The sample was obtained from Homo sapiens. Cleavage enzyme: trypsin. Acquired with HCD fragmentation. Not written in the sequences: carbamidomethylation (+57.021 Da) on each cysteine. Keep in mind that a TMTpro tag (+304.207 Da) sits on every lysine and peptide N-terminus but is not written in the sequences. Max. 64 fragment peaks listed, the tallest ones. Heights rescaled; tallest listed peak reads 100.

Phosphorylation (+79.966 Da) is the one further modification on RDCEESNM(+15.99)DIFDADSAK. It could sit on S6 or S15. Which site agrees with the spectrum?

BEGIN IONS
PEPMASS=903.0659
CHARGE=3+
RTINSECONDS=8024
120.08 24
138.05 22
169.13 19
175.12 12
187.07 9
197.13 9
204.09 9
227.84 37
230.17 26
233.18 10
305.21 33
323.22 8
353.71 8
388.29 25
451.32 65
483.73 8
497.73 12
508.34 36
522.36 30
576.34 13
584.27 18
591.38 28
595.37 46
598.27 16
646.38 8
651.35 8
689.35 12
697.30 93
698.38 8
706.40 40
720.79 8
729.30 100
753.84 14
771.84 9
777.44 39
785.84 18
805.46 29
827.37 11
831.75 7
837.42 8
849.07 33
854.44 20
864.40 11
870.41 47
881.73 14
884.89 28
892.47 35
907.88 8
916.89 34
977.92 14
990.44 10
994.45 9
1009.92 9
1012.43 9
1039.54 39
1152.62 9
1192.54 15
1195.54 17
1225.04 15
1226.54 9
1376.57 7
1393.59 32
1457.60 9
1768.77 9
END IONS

Putting the modification on S15 matches b9++ at 729.30, b10++ at 785.84 and b12++ at 916.89; putting it on S6 does not. The location is S15: RDCEESNM(+15.99)DIFDADS(+79.97)AK.

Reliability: 0.99
What each peak is:
451.32  y1+
522.36  y2+
689.35  y3+
990.44  y6+
576.34  b2+
994.45  b5+
497.73  b5++
1195.54  b7+
598.27  b7++
1457.60  b9+
729.30  b9++
785.84  b10++
916.89  b12++
1009.92  b14++
591.38  y3-H3PO4+
706.40  y4-H3PO4+
353.71  y4-H3PO4++
777.44  y5-H3PO4+
892.47  y6-H3PO4+
1039.54  y7-H3PO4+
1152.62  y8-H3PO4+
1393.59  b9-CH4SO+
720.79  b9-NH3++
1768.77  b12-CH4SO+
907.88  b12-H2O++
870.41  parent-H3PO4+++
881.73  parent-CH4SO+++
187.07  int(DA)
120.08  F immonium
305.21  intact tag